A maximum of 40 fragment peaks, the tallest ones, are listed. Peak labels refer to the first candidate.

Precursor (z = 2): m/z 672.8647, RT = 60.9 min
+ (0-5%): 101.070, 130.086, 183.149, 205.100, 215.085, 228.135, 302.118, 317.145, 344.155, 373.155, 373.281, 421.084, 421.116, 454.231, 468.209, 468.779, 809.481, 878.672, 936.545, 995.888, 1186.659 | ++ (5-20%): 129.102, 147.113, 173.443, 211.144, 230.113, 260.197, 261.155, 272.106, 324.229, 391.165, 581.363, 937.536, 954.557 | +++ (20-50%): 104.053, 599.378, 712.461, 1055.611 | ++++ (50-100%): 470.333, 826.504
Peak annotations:
y1 147.11
y2 260.20
y3 373.28
y4 470.33
y5 599.38
y6 712.46
y7 826.50
y8 954.56
y9 1055.61
y10 1186.66
b4 391.17
y1-H2O 129.10
y1-NH3 130.09
y5-H2O 581.36
y7-NH3 809.48
y8-H2O 936.55
y8-NH3 937.54
y8-H2O++ 468.78
b3-H2O 272.11
b4-H2O 373.16
internal-PL-CO 183.15
internal-PL 211.14
internal-NL 228.14
internal-TQ 230.11
internal-PLL 324.23
internal-TQN 344.16
internal-NLEP 454.23
imm(Q) 101.07
imm(M) 104.05
Candidate sequences:
1. ASMTQNLEPLLK [0.99]
Modifications: none
Share of listed intensity explained: 90%
Observed mass: 1343.715 Da
Residues whose order the peaks leave open: A1-S2

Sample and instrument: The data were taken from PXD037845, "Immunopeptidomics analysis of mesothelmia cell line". Organism(s): Homo sapiens. Protease treatment was omitted before the peptides were measured. Analysis was carried out on Orbitrap Fusion.